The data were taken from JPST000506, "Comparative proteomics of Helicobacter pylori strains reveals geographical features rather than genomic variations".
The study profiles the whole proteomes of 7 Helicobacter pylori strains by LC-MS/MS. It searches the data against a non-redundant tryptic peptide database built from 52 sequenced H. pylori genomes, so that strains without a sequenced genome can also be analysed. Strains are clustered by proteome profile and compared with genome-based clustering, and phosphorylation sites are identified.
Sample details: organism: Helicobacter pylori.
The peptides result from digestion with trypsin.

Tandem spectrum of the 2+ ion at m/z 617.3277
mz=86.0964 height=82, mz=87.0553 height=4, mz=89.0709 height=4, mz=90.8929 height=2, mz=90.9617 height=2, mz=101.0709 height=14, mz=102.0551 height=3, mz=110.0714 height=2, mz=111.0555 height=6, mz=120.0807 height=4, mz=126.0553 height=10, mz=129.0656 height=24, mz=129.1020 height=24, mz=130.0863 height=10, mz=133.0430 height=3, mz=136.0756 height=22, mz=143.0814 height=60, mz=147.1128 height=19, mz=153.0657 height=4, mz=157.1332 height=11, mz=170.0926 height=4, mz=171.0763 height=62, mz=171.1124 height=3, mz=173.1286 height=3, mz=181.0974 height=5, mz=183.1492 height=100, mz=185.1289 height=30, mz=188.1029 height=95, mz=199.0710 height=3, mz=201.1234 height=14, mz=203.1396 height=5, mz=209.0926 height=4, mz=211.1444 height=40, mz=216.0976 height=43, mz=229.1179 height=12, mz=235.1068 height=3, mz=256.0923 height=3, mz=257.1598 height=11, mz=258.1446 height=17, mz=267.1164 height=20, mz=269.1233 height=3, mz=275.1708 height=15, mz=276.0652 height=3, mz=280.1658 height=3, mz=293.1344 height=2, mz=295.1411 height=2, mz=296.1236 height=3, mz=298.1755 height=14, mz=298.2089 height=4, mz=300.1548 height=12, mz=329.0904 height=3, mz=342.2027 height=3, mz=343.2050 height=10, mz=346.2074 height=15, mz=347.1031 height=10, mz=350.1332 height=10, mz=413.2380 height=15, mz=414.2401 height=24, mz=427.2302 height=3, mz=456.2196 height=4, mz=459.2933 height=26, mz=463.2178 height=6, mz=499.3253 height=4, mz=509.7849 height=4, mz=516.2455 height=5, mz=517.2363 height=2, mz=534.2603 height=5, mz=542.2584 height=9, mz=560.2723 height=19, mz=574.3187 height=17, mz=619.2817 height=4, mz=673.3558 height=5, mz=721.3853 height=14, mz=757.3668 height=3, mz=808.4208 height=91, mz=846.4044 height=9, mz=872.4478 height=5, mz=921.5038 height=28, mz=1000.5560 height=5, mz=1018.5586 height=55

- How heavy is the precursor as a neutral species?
  A neutral mass of 1232.641 Da follows from (m/z − 1.00728) × 2.

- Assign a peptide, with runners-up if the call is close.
  #1 NTPLSFDLAQK (confident)

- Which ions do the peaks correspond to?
  147.1128 y1; 275.1708 y2; 346.2074 y3; 459.2933 y4; 574.3187 y5; 721.3853 y6; 808.4208 y7; 921.5038 y8; 1018.5586 y9; 509.7849 y9++; 216.0976 b2; 129.1020 y1-H2O; 130.0863 y1-NH3; 257.1598 y2-H2O; 258.1446 y2-NH3; 1000.5560 y9-H2O; 199.0710 b2-NH3; 295.1411 b3-H2O; 296.1236 b3-NH3; 87.0553 a1; 188.1029 a2; 157.1332 internal LA-CO; 173.1286 internal LS-CO; 183.1492 internal PL-CO; 185.1289 internal LA; 201.1234 internal LS; 211.1444 internal PL; 229.1179 internal DL; 235.1068 internal SF; 280.1658 internal PLS-H2O; 298.1755 internal PLS; 300.1548 internal DLA; 350.1332 internal SFD; 463.2178 internal LSFD; 560.2723 internal PLSFD; 673.3558 internal PLSFDL; 86.0964 Imm-L/I; 101.0709 Imm-Q; 120.0807 Imm-F

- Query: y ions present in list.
  y1, y2, y3, y4, y5, y6, y7, y8 and y9.

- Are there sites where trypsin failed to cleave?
  None were missed.

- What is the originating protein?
  5'-nucleotidase SurE (surE, O25584, Helicobacter pylori), residues 138 to 148.